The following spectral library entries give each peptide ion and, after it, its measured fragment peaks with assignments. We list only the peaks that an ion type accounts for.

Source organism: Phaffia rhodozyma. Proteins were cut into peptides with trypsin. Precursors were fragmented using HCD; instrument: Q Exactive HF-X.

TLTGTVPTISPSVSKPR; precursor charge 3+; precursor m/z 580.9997
1168.6694;45[y11] 1071.6167;8[y10] 970.5689;11[y9] 857.4834;41[y8] 770.4510;43[y7] 584.8378;66[y11++] 573.3247;8[b6] 536.3106;7[y10++]
487.2983;7[y4] 429.2453;11[y8++] 399.2235;12[internal TVPT] 385.7296;20[y7++] 313.1867;7[internal SKP] 272.1724;13[y2] 260.1241;16[internal TGT] 242.1135;23[internal TGT-H2O]
215.1390;32[b2] 199.1079;10[internal PT] 187.1441;100[a2] 181.0970;8[internal PT-H2O] 175.1189;10[y1]
P(correct): 99%

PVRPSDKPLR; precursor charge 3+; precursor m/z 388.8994
652.3410;34[b6] 534.3192;61[y9++] 513.3492;19[y4] 484.7846;21[y8++] 385.2554;87[y3] 383.2273;19[parent-NH3+++] 288.2028;17[y2] 193.1316;29[y3++]
175.1189;100[y1] 169.1333;24[a2] 158.0923;15[y1-NH3]
P(correct): 99%

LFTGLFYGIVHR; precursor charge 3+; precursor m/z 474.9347
891.4831;30[y7] 744.4142;46[y6] 581.3510;56[y5] 411.2456;23[y3] 312.1766;12[y2] 272.1600;18[internal TGL] 261.1594;14[b2] 233.1646;47[a2]
175.1188;61[y1] 136.0756;21[Imm-Y] 120.0808;100[Imm-F]
P(correct): 99%

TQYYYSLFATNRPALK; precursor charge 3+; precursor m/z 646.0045
1380.7614;14[y12] 1217.7003;24[y11] 1130.6677;15[y10] 1017.5833;52[y9] 870.5150;44[y8] 853.9478;28[y14++] 799.4781;27[y7] 772.4161;21[y13++]
698.4297;11[y6] 690.8848;30[y12++] 609.3537;21[y11++] 565.8366;7[y10++] 509.2950;10[y9++] 428.2861;11[y4] 414.1656;8[internal YYS] 396.1551;9[internal YYS-H2O]
393.1765;15[b3] 327.1335;37[internal YY] 299.1386;52[internal YY-CO] 251.1024;7[internal YS] 230.1134;100[b2] 212.1029;11[b2-H2O] 202.1182;9[a2] 147.1127;14[y1]
136.0756;55[Imm-Y] 130.0863;9[y1-NH3] 129.1023;7[y1-H2O] 120.0808;15[Imm-F]
P(correct): 99%